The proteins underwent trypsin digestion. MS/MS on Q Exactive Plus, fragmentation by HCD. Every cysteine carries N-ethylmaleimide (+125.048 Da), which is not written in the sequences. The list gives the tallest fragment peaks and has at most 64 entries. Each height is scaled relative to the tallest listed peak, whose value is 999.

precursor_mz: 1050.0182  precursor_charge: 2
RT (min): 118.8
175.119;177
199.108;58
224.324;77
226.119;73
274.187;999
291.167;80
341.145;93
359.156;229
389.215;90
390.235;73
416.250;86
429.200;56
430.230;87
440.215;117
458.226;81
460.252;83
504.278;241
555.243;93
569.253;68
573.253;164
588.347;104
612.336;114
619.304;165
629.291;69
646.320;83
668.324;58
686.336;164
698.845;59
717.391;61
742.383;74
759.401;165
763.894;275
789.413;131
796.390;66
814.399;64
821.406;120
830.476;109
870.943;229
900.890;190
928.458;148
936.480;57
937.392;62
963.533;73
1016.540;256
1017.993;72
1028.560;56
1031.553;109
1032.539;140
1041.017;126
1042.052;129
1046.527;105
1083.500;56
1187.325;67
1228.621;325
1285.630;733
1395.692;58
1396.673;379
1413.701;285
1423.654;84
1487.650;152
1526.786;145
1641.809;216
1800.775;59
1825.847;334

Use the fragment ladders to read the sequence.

Precursor m/z = 1050.0182, charge = 2+, neutral mass = 2098.022 Da.

y ladder, starting at 19.018 for water plus a proton, read from the C-terminus:
y1 175.119: +156.101 = R
y2 274.187: +99.068 = V
y3 389.215: +115.028 = D
y4 460.252: +71.037 = A
y5 588.347: +128.095 = K
y6 717.391: +129.044 = E
y7 830.476: +113.085 = L/I
y 1016.540: +186.064 = perhaps W, or A + D, or E + G (order unknown)
y 1228.621: +212.081 = perhaps D + P (order unknown)
y 1285.630: +57.009 = G
y 1413.701: +128.071 = Q
y 1526.786: +113.085 = L/I
y 1641.809: +115.023 = D
From the last y ion to the intact peptide (MH+): 457.22 = an unread stretch

The b ions, taken from the N-terminus, build up from a proton (1.007):
b 359.156: +358.149 = an unread stretch
b 458.226: +99.070 = V
b 573.253: +115.027 = D
b 686.336: +113.083 = L/I
b 814.399: +128.063 = Q
b 1083.500: +269.101 = an unread stretch
b 1825.847: +742.347 = an unread stretch
Difference between MH+ less water and the last b ion: 255.17 = perhaps R + V (order unknown)

Combined: (358.149 Da)VDLQG(212.081 Da)(186.064 Da)LEKADVR. These steps give only the mass of each gap. L = Leu or Ile.

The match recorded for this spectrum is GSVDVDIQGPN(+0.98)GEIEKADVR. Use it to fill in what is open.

358.149 = GSVD (calculated 358.149)
212.081 = PN(+0.98) (calculated 212.080)
186.064 = GE (calculated 186.064)
Whole peptide: calculated 2098.018 Da, measured 2098.022.

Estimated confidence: 98%
Fragment annotation: 274.19 = y2 | 1285.63 = y12 | 1396.67 = y13-NH3 | 1825.85 = b18 | 1228.62 = y11 | 1413.70 = y13 | 763.89 = y14++ | 1016.54 = y9 | 359.16 = b4 | 870.94 = y16++ | 1641.81 = y15 | 175.12 = y1 | 686.34 = b7 | 573.25 = b6 | 928.46 = y17++ | 1526.79 = y14 | 1041.02 = precursor-H2O++ | 821.41 = y15++ | 440.22 = b5-H2O | 830.48 = y7 | 588.35 = y5 | 341.15 = b4-H2O | 555.24 = b6-H2O | 389.22 = y3 | 430.23 = a5 | 460.25 = y4 | 458.23 = b5 | 226.12 = b3-H2O | 796.39 = b8-H2O | 814.40 = b8 | 717.39 = y6 | 698.85 = y13-NH3++ | 668.32 = b7-H2O | 1395.69 = y13-H2O | 429.20 = int(VDVD) | 1083.50 = b11